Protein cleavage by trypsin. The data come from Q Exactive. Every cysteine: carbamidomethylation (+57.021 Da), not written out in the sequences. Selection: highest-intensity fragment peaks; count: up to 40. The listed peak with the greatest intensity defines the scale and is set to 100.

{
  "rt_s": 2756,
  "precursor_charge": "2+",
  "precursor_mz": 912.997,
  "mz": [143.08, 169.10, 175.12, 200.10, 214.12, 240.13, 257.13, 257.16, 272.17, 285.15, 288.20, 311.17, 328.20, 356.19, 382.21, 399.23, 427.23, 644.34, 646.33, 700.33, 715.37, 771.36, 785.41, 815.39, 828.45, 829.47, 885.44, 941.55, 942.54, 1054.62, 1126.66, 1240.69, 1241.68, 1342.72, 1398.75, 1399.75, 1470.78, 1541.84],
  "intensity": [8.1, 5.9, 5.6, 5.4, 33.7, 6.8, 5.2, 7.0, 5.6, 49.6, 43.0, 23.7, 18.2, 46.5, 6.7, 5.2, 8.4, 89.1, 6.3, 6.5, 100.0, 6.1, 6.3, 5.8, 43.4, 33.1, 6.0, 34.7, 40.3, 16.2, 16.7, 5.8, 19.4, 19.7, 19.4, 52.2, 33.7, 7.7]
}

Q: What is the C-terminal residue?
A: Arginine, i.e. R.

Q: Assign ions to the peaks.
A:
* 143.08 = b2
* 169.10 = int AP
* 175.12 = y1
* 200.10 = int AAG
* 214.12 = b3
* 257.16 = a4
* 285.15 = b4
* 288.20 = y2
* 328.20 = a5
* 356.19 = b5
* 399.23 = a6
* 427.23 = b6
* 644.34 = y6
* 700.33 = b9
* 715.37 = y7
* 771.36 = b10
* 828.45 = y8
* 941.55 = y9
* 1054.62 = y10
* 1240.69 = y12
* 1398.75 = y14

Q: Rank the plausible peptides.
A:
1) AAAAAAGTDALLIAPGSDLR (0.99)

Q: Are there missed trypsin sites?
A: Zero missed sites.